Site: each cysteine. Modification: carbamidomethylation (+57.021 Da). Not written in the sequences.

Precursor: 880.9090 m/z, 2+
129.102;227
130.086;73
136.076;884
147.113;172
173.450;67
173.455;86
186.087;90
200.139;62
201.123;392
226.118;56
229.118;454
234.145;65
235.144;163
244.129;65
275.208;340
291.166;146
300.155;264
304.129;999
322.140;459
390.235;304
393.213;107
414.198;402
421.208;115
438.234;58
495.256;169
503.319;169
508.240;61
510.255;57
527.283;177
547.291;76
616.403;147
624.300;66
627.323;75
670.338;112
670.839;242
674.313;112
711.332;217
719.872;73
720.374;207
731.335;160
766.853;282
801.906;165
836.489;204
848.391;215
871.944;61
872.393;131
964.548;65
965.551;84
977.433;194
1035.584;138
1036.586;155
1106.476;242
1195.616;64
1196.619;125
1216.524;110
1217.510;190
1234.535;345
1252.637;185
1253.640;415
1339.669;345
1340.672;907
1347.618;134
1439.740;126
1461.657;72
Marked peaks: 129.102 y(1)-18, 130.086 y(1)-17, 147.113 y(1), 201.123 a(2), 229.118 b(2), 234.145 y(2), 291.166 y(3), 300.155 b(3), 414.198 b(4), 421.208 y(4)-17, 438.234 y(4), 495.256 y(5), 510.255 b(5)-17, 527.283 b(5), 624.300 y(6), 674.313 y(12)^2, 711.332 y(7), 731.335 y(13)^2, 766.853 y(14)^2, 848.391 y(8), 872.393 parent-17^2, 977.433 y(9), 1106.476 y(10), 1216.524 y(11)-18, 1217.510 y(11)-17, 1234.535 y(11), 1347.618 y(12), 1461.657 y(13)
Match: DLANIQEEHSEGFGSK
Match confidence: 99%
Intensity explained: 40%
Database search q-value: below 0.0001
Species: Sulfurospirillum multivorans
Order taken from the database: D1-L2
Another precursor seems to contribute: GTYVSGCAQGYLIDKK [z=2] - 275.208 y(2), 322.140 b(3), 390.235 y(3), 503.319 y(4), 508.240 b(5), 616.403 y(5), 836.489 y(7), 964.548 y(8), 1035.584 y(9), 1195.616 y(10), 1252.637 y(11), 1339.669 y(12)

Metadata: The study's record names Sulfurospirillum multivorans and Sulfurospirillum cavolei NBRC 109482. Sample details: material: cells; extract: crude extract, short SDS gel cleanup. The protein sample was treated with trypsin for digestion. The mass spectrometer used was Orbitrap Fusion, with HCD as the fragmentation method.